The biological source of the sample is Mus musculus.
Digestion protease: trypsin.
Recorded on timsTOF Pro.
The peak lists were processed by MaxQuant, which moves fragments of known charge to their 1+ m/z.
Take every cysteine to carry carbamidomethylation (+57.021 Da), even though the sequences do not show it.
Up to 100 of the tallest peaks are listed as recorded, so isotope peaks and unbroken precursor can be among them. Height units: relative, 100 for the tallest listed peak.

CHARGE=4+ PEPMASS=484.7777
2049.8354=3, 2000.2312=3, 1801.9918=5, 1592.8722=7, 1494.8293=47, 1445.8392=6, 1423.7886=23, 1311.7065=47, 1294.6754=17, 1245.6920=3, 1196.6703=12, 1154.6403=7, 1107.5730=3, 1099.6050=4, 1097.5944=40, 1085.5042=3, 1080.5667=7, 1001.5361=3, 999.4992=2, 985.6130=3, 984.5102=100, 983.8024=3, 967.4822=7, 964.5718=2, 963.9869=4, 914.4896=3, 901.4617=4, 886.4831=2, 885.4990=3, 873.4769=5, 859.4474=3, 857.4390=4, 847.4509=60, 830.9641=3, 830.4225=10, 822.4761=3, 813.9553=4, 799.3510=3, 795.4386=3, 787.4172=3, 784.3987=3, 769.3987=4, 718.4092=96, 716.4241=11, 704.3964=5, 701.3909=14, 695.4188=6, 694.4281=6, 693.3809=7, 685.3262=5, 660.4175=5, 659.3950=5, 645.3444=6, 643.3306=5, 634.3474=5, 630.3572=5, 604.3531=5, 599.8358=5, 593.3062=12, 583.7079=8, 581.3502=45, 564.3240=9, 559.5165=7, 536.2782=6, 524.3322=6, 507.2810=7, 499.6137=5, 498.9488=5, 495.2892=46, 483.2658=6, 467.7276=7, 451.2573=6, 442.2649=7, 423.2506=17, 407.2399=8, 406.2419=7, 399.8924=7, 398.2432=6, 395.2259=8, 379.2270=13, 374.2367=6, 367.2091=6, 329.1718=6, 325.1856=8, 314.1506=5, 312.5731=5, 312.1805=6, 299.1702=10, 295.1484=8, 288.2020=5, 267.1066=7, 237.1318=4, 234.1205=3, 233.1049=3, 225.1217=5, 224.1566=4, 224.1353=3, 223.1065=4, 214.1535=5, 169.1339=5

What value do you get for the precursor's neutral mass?
Neutral mass = 4 × (m/z − 1.00728) = 1935.082 Da.

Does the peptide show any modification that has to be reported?
None.

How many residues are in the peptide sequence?
17 residues.

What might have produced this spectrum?
#1 QITVAINVLHEHGIVHR (secure, 99%)

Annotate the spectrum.
214.1535 [a2], 225.1217 [b2-NH3], 237.1318 [int(VH)], 267.1066 [int(HE)], 295.1484 [y2-NH3], 299.1702 [int(AIN)], 312.1805 [y2], 325.1856 [b3-H2O], 407.2399 [int(HGIV)], 442.2649 [b4], 495.2892 [b5-H2O], 498.9488 [y13+++], 524.3322 [y4], 564.3240 [y5-NH3], 581.3502 [y5], 718.4092 [y6], 822.4761 [b8-NH3], 830.4225 [y7-NH3], 847.4509 [y7], 967.4822 [y8-NH3], 984.5102 [y8], 1080.5667 [y9-NH3], 1097.5944 [y9], 1196.6703 [y10], 1423.7886 [y12], 1494.8293 [y13]